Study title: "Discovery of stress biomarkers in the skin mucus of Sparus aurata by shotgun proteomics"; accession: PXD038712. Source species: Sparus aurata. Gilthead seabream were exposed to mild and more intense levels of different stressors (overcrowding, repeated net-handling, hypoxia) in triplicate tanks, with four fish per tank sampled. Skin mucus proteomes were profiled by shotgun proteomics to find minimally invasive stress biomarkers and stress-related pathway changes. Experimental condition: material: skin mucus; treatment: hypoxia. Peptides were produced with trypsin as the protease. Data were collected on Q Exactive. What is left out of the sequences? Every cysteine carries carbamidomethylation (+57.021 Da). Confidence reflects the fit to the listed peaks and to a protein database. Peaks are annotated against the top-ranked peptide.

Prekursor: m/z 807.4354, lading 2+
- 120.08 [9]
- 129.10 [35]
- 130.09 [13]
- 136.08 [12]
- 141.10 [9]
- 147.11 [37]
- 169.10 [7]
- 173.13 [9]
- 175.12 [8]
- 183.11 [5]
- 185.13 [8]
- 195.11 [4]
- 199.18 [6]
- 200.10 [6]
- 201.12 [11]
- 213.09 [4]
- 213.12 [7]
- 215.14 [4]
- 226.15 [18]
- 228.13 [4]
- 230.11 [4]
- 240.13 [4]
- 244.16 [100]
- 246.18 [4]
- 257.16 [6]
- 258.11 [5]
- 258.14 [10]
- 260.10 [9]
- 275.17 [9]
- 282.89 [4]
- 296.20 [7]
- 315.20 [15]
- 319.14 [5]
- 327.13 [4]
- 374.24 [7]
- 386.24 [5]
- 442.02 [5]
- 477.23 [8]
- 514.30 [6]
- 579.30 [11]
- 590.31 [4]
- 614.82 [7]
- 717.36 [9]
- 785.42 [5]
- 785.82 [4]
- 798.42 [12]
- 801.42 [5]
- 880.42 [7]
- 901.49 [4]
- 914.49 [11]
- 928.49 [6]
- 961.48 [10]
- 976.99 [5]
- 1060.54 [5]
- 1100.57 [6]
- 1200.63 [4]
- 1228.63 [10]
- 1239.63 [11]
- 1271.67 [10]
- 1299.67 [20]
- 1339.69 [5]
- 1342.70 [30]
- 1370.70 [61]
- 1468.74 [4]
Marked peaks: 147.11: y1 +K, 244.16: y2 +P, 315.20: y3 +A, 386.24: y4 +A, 514.30: y6 +GA, 201.12: b2 +VT, 914.49: b8, 1100.57: b9 +W, 579.30: b10++ +G, 1228.63: b11 +A, 614.82: b11++, 1299.67: b12 +A, 1370.70: b13 +A, 129.10: y1-H2O, 130.09: y1-NH3, 226.15: y2-H2O, 183.11: b2-H2O, 296.20: b3-H2O, 173.13: a2, 1200.63: a11, 1271.67: a12, 1342.70: a13, 798.42: p-H2O++, 141.10: int AP-CO, 169.10: int AP, 200.10: int GAA, 215.14: int TI, 240.13: int AAP
Shortlist:
  VTIVSREEWGAAAPK: 99%
Formula: C72H116N20O22 | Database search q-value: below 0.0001 | Protein: Peptidoglycan recognition protein 5 (pglyrp5, A0A671V1U8) | Location: 5-19 | Taxon: Sparus aurata | Precursor neutral mass: 1612.856 Da | Stretches of unproven order: V1-T2, I3-E8